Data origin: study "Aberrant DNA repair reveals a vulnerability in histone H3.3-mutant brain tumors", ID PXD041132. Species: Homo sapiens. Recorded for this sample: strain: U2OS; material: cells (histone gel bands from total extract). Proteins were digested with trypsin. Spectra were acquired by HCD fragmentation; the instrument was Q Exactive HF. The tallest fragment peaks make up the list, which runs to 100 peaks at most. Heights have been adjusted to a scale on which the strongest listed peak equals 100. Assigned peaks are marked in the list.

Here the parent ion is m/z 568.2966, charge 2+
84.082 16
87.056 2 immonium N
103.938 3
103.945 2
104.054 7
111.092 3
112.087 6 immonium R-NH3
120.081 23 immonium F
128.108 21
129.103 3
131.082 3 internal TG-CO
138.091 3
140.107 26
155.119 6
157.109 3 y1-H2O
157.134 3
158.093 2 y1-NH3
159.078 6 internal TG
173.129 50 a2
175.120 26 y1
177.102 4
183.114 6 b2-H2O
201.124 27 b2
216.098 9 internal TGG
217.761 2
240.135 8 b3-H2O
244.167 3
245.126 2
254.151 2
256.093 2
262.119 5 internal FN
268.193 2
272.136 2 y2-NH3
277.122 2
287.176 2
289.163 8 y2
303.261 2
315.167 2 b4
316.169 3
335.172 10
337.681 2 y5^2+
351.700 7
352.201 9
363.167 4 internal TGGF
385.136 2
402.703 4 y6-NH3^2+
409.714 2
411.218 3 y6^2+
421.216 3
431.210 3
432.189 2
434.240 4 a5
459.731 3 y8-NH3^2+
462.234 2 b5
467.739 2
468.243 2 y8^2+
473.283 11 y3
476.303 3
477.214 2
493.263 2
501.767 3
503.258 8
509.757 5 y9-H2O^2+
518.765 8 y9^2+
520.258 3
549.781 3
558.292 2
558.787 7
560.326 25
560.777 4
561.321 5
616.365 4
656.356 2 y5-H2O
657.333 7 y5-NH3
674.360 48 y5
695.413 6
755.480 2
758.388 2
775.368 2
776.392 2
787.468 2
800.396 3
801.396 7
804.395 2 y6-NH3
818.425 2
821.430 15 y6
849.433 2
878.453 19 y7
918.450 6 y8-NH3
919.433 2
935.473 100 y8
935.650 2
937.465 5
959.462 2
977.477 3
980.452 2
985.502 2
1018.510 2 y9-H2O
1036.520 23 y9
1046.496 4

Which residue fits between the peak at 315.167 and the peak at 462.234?
The gap is 147.067, which matches phenylalanine (F), residue mass 147.068.

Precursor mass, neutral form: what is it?
The expression (m/z − 1.00728) × 2 evaluates to 1134.579 Da.

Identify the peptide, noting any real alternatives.
VTGGFNSK[Propionyl]NR
How sure: 90%

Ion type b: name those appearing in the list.
b2, b4 and b5.

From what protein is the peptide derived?
Pseudouridylate synthase 1 homolog (PUS1, Q9Y606), residues 186 to 195.